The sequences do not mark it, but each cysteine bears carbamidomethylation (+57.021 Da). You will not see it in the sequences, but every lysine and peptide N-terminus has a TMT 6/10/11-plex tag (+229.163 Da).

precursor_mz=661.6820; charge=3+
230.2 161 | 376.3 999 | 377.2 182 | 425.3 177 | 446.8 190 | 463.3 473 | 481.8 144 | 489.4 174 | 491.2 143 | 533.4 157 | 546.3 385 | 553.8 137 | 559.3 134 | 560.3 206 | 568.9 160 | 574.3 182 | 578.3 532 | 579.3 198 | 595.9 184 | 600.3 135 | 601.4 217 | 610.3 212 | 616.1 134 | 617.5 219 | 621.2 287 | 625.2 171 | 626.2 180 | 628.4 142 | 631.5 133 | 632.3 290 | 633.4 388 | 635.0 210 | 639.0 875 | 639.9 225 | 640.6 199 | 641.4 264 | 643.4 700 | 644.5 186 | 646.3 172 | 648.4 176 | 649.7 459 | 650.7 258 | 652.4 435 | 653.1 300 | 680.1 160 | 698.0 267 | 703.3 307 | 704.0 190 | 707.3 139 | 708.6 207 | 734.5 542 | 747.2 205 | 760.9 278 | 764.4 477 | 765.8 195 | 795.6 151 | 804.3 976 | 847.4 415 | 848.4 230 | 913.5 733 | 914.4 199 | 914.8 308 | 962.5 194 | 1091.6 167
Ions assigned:
y1: 376.3
y1 M+1: 377.2
y6^2+: 446.8
y2: 463.3
b6^2+: 481.8
b7^2+: 546.3
y8^2+: 568.9
y3: 578.3
y3 M+1: 579.3
b8-H2O^2+: 601.4
b8^2+: 610.3
b9^2+: 639.0
b10^2+: 703.3
y4: 707.3
b4: 734.5
b11^2+: 760.9
y5: 764.4
b12^2+: 804.3
b5: 847.4
b5 M+1: 848.4
b6: 962.5
b7: 1091.6
Proposed peptides: {"YDLILDEQGEDSK": "99%"}
Mass error: -0.4 ppm; Matched intensity: 46%; Cleavages seen: 9 of 12; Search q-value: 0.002; Neutral mass: 1982.024 Da; Order not fixed by the main ion series: Y1-I4

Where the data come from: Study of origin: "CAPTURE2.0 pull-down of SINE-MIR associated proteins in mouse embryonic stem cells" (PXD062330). The sample was prepared from Mus musculus. Sample details: strain: embryonic stem cells; material: cells; extract: CAPTURE2.0 biotin pull-down (biotinylated dCas9 with MIR-targeting sgRNAs). The proteins were cleaved with trypsin. Acquired on Orbitrap Eclipse with CID. Fragment m/z values are accurate only to about 0.5.